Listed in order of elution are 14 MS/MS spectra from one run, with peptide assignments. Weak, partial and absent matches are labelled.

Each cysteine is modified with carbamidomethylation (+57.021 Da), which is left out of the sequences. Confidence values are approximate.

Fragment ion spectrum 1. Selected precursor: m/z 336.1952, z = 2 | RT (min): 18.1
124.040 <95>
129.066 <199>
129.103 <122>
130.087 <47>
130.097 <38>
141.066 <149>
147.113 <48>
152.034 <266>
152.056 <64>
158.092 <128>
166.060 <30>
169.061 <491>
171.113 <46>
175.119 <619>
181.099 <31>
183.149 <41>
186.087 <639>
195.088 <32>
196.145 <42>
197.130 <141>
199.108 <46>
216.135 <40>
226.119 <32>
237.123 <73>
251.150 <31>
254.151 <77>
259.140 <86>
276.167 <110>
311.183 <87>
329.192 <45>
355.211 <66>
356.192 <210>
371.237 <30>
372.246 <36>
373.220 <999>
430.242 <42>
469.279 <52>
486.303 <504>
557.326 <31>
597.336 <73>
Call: AGIPASR
Est. probability: 0.25
Measured neutral mass: 670.376 Da
Ion assignments: 175.119 y1, 430.242 y4, 129.066 b2, 158.092 y1-NH3

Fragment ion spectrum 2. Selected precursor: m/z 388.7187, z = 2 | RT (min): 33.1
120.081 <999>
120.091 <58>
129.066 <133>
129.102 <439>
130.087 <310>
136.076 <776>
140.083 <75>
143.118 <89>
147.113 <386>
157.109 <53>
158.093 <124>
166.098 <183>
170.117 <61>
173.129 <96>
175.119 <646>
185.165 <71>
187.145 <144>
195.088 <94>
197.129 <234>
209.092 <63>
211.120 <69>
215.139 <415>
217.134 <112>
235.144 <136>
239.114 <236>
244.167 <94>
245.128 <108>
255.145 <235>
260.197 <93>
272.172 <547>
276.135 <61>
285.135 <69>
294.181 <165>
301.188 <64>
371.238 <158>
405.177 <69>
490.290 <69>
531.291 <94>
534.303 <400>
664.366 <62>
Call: unknown
Measured neutral mass: 775.423 Da

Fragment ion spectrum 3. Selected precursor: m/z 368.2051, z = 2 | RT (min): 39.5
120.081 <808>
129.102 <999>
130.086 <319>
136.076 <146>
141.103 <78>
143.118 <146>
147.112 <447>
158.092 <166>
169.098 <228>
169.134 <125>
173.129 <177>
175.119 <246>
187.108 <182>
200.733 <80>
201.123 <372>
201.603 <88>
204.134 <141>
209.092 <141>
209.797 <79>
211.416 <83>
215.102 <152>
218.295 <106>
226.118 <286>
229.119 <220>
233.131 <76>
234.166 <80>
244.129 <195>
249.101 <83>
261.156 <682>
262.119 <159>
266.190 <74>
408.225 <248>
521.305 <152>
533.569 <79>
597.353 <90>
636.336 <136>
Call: none found
Measured neutral mass: 734.396 Da

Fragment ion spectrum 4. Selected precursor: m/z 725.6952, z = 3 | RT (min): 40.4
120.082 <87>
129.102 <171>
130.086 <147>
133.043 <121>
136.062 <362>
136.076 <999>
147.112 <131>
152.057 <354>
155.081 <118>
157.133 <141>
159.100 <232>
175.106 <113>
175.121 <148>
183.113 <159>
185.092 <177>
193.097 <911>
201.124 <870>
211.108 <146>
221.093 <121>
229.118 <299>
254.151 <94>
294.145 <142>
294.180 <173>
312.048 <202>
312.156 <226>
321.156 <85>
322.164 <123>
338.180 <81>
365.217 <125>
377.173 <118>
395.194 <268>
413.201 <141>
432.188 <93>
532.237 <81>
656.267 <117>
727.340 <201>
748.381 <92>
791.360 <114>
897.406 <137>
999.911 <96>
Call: no peptide assigned
Measured neutral mass: 2174.064 Da

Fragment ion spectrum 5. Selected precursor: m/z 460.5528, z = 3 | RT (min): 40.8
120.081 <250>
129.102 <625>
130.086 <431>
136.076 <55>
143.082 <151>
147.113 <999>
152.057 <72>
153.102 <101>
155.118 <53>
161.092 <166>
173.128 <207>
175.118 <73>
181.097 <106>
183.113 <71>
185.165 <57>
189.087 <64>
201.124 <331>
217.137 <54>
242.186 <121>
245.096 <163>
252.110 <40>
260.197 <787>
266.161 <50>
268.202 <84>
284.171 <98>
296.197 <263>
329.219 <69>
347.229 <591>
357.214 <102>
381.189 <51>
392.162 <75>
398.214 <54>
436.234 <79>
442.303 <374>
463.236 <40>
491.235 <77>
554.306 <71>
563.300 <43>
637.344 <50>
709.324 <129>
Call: unknown
Measured neutral mass: 1378.637 Da

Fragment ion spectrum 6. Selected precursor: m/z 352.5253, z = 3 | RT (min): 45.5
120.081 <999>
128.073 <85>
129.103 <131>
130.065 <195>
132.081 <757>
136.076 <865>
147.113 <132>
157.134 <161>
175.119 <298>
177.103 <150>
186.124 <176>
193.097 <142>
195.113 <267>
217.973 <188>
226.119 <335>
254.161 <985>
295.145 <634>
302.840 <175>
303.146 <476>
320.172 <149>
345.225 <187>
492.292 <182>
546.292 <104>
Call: no reliable match
Measured neutral mass: 1054.554 Da

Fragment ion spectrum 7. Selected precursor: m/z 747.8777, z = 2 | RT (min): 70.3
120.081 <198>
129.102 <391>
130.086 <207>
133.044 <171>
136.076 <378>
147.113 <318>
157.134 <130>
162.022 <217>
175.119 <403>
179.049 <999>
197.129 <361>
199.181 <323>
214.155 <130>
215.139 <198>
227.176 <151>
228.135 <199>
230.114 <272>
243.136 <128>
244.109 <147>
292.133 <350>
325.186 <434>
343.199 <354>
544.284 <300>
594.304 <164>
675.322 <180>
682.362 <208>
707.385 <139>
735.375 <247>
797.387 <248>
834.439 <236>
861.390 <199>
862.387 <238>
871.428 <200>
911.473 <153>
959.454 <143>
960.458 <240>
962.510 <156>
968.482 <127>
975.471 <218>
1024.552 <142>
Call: none found
Measured neutral mass: 1493.741 Da

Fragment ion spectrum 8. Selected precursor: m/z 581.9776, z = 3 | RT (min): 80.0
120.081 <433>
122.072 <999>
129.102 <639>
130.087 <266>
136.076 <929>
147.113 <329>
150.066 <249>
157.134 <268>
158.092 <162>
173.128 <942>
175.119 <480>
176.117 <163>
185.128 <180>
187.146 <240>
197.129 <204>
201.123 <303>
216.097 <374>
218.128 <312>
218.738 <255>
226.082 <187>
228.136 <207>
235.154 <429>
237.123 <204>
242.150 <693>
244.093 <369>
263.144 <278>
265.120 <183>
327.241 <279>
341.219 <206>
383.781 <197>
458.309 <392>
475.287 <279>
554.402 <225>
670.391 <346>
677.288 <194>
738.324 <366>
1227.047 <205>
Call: not identified
Measured neutral mass: 1742.911 Da

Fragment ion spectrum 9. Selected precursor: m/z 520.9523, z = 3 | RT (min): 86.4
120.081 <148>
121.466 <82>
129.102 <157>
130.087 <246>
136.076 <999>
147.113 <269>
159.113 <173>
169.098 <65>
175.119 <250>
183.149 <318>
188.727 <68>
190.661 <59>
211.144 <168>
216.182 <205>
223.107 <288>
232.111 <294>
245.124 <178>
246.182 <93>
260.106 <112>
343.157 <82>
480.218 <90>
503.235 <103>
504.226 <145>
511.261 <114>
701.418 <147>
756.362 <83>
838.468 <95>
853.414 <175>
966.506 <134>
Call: no confident match
Measured neutral mass: 1559.835 Da

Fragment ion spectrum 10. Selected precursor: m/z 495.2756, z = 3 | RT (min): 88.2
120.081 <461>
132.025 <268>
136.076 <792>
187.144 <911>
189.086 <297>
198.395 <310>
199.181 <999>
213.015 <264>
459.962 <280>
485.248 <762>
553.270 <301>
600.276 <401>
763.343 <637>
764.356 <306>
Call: no peptide assigned
Measured neutral mass: 1482.805 Da

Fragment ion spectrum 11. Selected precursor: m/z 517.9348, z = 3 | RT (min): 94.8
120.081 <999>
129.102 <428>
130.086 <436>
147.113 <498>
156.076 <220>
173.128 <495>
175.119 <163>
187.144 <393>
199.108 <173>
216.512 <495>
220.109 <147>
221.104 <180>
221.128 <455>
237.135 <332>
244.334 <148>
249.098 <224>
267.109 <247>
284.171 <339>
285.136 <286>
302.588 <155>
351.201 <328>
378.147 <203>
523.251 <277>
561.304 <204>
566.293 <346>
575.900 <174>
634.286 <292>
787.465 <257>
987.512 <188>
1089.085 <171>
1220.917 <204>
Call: unidentified
Measured neutral mass: 1550.783 Da

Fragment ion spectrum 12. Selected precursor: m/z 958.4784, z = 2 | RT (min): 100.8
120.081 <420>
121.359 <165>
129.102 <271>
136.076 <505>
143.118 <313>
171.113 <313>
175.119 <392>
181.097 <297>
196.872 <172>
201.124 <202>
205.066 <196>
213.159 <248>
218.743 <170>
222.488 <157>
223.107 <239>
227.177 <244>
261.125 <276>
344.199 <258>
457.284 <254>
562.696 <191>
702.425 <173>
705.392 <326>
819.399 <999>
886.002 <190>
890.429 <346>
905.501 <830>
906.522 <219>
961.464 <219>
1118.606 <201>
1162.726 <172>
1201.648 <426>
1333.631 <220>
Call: no confident match
Measured neutral mass: 1914.942 Da

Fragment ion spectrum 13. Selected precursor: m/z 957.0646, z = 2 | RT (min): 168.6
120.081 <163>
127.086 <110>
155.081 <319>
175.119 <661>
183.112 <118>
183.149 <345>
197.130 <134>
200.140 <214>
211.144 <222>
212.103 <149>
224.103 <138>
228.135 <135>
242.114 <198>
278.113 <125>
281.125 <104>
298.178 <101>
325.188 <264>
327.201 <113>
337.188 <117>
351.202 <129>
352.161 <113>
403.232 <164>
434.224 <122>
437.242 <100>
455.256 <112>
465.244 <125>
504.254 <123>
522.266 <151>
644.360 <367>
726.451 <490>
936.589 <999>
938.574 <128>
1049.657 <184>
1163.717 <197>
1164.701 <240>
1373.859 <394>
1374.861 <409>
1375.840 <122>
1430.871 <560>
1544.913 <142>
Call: none found
Measured neutral mass: 1912.115 Da

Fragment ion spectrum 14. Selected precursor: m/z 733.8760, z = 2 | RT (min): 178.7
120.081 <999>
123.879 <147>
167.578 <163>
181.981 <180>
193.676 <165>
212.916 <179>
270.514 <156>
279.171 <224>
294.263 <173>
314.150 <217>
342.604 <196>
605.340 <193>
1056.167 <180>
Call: MLSLGELESEVFL
Est. probability: 0.60
Measured neutral mass: 1465.737 Da
Ion assignments: 279.171 y2, 314.150 b3-H2O, 120.081 imm(F)

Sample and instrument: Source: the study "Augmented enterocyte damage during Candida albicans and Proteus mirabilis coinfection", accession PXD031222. Species in the dataset: Candida albicans and Proteus mirabilis HI4320. Sample conditions: strain: HI4320; medium: KBM cell culture medium; treatment: none (unconditioned medium); time: 5 h. For digestion, trypsin was used. MS used: Q Exactive HF.